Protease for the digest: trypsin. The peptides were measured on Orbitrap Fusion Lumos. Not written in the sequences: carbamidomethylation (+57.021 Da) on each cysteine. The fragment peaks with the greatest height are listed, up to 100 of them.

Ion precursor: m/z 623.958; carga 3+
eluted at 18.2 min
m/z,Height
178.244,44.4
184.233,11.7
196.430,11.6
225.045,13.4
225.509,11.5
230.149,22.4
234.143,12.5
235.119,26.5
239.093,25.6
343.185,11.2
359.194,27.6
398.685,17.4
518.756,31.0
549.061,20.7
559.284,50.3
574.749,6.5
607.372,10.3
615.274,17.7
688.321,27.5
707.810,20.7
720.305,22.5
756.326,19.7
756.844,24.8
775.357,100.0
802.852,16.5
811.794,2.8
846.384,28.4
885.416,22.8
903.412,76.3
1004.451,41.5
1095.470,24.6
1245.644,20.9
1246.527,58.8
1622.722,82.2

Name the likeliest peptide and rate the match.
1. TKEPHSDATGASESTHSK 99%

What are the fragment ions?
y7 at 775.357, y16-H2O at 1622.722, y9 at 903.412, y5 at 559.284, y10 at 1004.451, y8 at 846.384, b3 at 359.194, y6 at 688.321, PH internal at 235.119, y9-H2O at 885.416, b2 at 230.149, y14++ at 707.810, y15++ at 756.326, y2 at 234.143

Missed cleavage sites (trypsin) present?
Yes, 1: after K2.

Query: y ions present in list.
y2, y5, y6, y7, y8, y9, y10, y14 and y15.

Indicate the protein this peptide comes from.
Tetraspanin (g.35237, A0A1B6FX53, Cuerna arida), residues 355 to 372.